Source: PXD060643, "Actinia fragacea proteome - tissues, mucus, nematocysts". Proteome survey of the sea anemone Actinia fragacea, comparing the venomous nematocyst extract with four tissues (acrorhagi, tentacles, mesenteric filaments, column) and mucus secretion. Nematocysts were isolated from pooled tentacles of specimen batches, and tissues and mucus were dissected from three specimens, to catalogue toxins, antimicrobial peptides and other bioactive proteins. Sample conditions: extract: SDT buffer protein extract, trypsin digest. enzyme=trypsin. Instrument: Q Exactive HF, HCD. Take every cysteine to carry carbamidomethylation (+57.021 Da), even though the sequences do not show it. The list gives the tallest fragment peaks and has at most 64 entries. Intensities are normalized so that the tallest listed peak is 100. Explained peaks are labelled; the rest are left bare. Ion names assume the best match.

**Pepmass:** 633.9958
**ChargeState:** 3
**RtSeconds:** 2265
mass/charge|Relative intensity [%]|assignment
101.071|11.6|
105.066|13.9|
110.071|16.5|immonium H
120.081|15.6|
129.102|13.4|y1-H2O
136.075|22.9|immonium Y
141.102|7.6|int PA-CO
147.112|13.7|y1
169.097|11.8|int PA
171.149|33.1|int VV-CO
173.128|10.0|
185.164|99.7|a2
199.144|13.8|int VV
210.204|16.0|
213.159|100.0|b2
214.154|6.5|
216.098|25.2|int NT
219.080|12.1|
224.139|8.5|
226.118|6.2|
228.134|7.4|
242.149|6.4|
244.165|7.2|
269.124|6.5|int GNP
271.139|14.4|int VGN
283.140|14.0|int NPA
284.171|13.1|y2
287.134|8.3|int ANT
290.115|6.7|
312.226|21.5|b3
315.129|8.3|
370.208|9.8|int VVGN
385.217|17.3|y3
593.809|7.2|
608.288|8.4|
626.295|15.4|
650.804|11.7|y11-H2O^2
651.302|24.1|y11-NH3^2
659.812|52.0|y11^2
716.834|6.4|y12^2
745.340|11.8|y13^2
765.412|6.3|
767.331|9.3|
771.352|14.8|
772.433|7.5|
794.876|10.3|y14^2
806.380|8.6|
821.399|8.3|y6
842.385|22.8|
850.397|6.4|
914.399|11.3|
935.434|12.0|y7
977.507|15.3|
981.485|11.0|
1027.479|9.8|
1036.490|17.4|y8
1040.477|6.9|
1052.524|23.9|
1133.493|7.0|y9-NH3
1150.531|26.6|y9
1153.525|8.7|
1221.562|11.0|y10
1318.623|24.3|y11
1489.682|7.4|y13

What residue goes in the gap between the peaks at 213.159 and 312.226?
The separation is 99.067, consistent with valine (V) at residue mass 99.068.

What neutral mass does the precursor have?
The neutral mass is 1898.966 Da, from (m/z − 1.00728) × 3.

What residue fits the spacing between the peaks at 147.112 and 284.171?
Gap 137.059: histidine (H), residue mass 137.059.

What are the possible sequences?
VLVVGNPANTNCYITHK [0.99]

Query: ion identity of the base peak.
m/z 213.159 is assigned as b2, that is, the first 2 residues (VL), charge 1+.